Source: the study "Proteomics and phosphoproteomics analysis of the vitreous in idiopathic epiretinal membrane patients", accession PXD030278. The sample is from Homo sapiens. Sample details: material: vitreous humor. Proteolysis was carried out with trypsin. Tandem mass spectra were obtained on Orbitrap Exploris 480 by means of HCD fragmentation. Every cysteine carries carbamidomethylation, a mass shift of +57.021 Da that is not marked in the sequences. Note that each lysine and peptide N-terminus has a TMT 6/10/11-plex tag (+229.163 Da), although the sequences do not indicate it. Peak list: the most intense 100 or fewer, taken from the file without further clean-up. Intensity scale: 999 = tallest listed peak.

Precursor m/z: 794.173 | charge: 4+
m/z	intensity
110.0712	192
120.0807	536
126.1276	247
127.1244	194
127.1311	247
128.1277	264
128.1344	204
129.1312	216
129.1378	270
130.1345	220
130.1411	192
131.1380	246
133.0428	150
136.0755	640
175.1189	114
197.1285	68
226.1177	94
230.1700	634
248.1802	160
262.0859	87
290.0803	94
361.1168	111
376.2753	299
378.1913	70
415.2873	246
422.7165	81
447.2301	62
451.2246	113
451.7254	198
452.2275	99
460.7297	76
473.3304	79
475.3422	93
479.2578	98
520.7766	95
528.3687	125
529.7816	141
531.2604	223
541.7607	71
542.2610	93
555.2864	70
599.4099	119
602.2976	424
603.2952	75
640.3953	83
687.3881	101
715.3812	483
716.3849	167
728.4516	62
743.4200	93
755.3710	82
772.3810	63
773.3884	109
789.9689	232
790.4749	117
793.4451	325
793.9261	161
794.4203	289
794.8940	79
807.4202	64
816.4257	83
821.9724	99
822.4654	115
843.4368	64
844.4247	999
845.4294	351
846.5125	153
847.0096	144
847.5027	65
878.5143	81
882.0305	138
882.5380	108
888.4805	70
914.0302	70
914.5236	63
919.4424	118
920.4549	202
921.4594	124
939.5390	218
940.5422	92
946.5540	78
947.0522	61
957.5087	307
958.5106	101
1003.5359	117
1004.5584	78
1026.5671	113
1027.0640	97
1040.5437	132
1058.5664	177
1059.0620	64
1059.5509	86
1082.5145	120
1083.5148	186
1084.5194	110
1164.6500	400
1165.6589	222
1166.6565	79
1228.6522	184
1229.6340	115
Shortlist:
1) EGDALELTCEAIGKPQPVM(ox)VTWVR [0.99]
Modifications: oxidation on M19 | Molecular formula: C134[13C]8H231N33[15N]2O42S2 | Calculated mass: 3172.6666 Da | Backbone bonds with an ion: 13 of 23 | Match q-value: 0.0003 | Taxon: Homo sapiens | Precursor neutral mass: 3172.663 Da | Stretches of unproven order: E1-D3, C9-E10, G13-K14, P15-Q16, P17-V18, M19-V23
Peak labels: 844.42 is b6 | 230.17 is tag ion | 715.38 is b5 | 602.30 is b4 | 1164.65 is y10-CH4SO | 845.43 is b6 isotope | 957.51 is b7 | 129.14 is reporter | 128.13 is reporter | 126.13 is reporter | 127.13 is reporter | 131.14 is reporter | 789.97 is y12-CH4SO++ | 531.26 is b3 | 1165.66 is y10-CH4SO isotope | 130.13 is reporter | 939.54 is y8-CH4SO | 129.13 is reporter | 128.13 is reporter | 127.12 is reporter | 130.14 is reporter | 1228.65 is y10 | 1058.57 is b8 | 716.38 is b5 isotope | 846.51 is y13-CH4SO++ | 133.04 is immonium C(cam) | 847.01 is y13-CH4SO++ isotope | 882.03 is y14-CH4SO++ | 1040.54 is b8-H2O | 528.37 is int. IGK | 599.41 is int. AIGK | 790.47 is y12-CH4SO++ isotope | 1003.54 is y8 | 175.12 is y1 | 361.12 is int. CEA | 882.54 is y14-CH4SO++ isotope | 958.51 is b7 isotope | 687.39 is a5 | 821.97 is y12++ | 743.42 is y6-CH4SO | 940.54 is y8-CH4SO isotope | 640.40 is int. GKPQ | 816.43 is a6 | 878.51 is y13++ | 1166.66 is y10-CH4SO 2nd isotope | 603.30 is b4 isotope | 888.48 is y7-H2O | 914.03 is y14++ | 807.42 is y6 | 447.23 is int. VM(ox)VT